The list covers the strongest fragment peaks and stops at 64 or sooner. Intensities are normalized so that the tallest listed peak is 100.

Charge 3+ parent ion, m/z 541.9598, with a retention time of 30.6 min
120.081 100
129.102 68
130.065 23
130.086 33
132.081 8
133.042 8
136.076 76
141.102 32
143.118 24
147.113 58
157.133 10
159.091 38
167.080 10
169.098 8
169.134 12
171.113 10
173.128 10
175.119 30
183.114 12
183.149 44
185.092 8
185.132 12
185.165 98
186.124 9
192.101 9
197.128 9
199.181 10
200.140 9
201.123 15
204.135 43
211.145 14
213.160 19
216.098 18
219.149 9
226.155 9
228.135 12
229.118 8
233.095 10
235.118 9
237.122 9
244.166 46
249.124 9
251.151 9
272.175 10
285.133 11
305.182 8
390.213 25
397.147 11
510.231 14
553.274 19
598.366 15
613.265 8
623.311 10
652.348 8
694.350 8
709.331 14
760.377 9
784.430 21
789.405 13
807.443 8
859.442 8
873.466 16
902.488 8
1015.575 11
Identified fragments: 147.113 is y1, 204.135 is y2, 390.213 is y3, 553.274 is y4, 652.348 is y5, 789.405 is y6, 902.488 is y7, 1015.575 is y8, 213.160 is b2, 129.102 is y1-H2O, 130.086 is y1-NH3, 186.124 is y2-H2O, 185.165 is a2, 397.147 is int(DSGH), 136.076 is immonium Y, 159.091 is immonium W
Peptide candidates: {"VLDSGHLIHVYWGK": "99%"}
Bonds covered: 9 of 13 | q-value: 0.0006 | Measured neutral mass: 1622.858 Da

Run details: Protease: trypsin. The mass spectrometer used was Q Exactive HF, with HCD as the fragmentation method.